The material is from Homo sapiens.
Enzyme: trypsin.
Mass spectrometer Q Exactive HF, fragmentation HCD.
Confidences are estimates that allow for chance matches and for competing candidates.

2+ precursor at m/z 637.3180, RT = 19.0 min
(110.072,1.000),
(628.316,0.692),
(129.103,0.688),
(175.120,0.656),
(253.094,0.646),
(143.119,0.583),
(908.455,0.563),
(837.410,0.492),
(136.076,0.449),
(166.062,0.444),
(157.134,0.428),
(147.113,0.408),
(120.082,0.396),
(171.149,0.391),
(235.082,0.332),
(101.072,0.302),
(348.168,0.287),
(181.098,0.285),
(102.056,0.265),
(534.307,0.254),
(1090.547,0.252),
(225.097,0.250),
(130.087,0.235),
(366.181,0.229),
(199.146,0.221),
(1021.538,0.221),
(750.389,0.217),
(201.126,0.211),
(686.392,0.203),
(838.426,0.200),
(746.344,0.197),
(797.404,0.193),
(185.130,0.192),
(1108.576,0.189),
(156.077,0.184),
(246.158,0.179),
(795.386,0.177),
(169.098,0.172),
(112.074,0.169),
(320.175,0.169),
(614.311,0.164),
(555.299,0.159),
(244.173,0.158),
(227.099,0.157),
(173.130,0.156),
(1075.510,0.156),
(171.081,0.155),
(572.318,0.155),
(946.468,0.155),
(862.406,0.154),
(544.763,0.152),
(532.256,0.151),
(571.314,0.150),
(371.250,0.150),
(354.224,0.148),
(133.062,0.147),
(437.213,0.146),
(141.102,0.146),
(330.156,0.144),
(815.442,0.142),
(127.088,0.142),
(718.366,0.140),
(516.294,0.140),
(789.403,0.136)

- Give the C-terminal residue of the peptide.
  Arginine, R.

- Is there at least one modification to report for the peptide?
  Yes, specifically formylation on the N-terminus.

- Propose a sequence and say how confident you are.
  (fo)-HSLASSEYPVR
Estimated probability: 85%
Close rivals: anything else (15%)

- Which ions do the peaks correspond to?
  175.12: y1
371.25: y3
534.31: y4
750.39: y6
837.41: y7
908.46: y8
1021.54: y9
1108.58: y10
166.06: b1
253.09: b2
366.18: b3
437.21: b4
516.29: y4-H2O
1090.55: y10-H2O
235.08: b2-H2O
348.17: b3-H2O
225.10: a2
628.32: p-H2O++
157.13: int. LA-CO
173.13: int. SL-CO
185.13: int. LA
201.13: int. SL
102.06: imm. E
110.07: imm. H
136.08: imm. Y

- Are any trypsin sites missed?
  No site was missed.

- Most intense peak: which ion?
  The signal at m/z 110.072 corresponds to imm. H, namely the immonium ion of histidine.